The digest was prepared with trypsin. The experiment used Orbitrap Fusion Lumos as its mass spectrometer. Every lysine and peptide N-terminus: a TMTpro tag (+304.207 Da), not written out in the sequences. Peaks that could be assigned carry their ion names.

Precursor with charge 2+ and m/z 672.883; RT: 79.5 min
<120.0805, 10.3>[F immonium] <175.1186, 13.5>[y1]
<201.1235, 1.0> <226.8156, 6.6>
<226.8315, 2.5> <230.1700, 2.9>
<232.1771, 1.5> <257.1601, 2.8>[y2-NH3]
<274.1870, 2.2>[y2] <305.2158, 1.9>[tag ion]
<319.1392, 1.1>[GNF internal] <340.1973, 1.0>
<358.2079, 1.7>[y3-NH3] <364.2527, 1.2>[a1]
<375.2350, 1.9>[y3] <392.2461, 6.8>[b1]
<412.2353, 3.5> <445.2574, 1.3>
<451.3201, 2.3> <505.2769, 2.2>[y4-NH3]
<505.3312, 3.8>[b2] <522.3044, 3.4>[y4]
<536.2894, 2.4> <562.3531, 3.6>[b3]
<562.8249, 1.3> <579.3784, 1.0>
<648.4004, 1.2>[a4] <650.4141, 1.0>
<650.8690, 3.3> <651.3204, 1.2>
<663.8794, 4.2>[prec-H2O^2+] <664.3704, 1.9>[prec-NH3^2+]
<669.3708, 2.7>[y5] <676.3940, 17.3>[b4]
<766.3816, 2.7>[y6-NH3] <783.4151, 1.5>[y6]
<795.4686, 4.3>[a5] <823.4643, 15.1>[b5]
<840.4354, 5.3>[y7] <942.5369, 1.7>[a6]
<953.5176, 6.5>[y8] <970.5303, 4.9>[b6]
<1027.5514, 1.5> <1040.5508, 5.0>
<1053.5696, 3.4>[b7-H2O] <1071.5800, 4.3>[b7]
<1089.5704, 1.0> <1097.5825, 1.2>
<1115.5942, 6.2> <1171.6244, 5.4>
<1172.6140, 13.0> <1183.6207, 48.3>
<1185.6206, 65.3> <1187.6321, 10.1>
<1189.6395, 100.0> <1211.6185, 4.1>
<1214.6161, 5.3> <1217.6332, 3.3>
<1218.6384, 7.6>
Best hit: SLGNFFTVR - almost certain, 99%
Mods: only the fixed ones; Matched intensity: 30%; Bond coverage: 8 of 8; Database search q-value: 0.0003; Observed mass: 1343.751 Da